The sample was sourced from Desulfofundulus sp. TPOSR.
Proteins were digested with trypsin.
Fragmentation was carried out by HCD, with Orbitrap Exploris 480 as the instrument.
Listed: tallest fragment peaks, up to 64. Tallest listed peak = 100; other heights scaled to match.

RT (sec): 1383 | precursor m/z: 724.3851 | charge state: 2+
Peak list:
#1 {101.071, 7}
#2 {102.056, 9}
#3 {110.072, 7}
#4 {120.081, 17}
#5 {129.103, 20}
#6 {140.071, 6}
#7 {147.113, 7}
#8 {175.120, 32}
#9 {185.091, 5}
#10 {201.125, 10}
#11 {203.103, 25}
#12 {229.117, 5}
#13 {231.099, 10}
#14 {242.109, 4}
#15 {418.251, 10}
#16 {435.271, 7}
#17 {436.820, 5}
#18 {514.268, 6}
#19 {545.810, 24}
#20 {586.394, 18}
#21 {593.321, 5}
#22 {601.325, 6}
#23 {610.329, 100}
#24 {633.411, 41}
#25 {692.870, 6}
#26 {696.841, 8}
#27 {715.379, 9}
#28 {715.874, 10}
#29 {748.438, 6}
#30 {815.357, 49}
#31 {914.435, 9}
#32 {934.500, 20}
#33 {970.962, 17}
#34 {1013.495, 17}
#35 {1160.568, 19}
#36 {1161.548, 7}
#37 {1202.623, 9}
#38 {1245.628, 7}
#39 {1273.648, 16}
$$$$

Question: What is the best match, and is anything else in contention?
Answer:
1. VEERGEDVVFLR (99%)

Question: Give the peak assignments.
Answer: imm(E) (102.056), imm(F) (120.081), y1 (175.120), a2 (201.125), b2 (229.117), y3-NH3 (418.251), y3 (435.271), b4 (514.268), y9^2 (545.810), y10-H2O^2 (601.325), y10^2 (610.329), y5 (633.411), prec-H2O^2 (715.379), prec-NH3^2 (715.874), y6 (748.438), b7 (815.357), b8 (914.435), y8 (934.500), b9 (1013.495), b10 (1160.568), y10-NH3 (1202.623), b11 (1273.648)

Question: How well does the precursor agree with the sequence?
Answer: The calculated m/z equals 724.3806; accordingly, the error equals +6.2 ppm.

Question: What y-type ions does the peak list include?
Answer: y1, y3, y5, y6, y8, y9 and y10.

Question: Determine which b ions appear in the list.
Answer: b2, b4, b7, b8, b9, b10 and b11.

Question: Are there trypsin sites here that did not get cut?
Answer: 1, C-terminal to R4.